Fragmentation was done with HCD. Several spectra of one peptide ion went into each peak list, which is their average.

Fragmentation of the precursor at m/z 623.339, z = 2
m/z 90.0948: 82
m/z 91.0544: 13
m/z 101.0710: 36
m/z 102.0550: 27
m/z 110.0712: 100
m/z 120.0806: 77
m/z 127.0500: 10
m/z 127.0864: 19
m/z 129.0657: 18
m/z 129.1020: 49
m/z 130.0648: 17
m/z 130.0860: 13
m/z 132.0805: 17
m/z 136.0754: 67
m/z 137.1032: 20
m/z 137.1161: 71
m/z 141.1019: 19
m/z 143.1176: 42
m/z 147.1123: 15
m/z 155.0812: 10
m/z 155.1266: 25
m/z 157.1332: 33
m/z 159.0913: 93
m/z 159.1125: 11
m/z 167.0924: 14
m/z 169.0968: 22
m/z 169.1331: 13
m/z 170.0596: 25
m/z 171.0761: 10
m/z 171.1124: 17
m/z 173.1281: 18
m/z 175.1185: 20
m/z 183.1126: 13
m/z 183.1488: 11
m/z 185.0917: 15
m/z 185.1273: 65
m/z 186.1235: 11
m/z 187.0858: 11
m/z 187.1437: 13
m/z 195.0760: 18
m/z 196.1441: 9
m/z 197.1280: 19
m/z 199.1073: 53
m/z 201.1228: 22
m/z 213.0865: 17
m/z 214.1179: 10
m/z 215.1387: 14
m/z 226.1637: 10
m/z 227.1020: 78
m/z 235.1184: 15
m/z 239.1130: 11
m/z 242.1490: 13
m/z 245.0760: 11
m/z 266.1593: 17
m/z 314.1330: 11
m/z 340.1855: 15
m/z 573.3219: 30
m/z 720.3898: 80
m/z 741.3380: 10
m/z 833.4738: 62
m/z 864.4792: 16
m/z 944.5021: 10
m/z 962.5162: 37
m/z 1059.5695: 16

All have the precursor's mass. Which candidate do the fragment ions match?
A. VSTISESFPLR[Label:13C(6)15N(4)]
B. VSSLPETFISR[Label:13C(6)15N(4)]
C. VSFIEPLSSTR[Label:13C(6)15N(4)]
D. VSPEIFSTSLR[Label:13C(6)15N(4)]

VSPEIFSTSLR[Label:13C(6)15N(4)], listed as D.

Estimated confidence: secure, 99%
Identified fragments: 720.3898 = y6; 120.0806 = immonium F; 185.1273 = y1; 833.4738 = y7; 962.5162 = y8; 573.3219 = y5; 102.0550 = immonium E; 169.0968 = b2-H2O; 1059.5695 = y9; 340.1855 = int(PEI); 159.1125 = a2; 314.1330 = int(SPE); 944.5021 = y8-H2O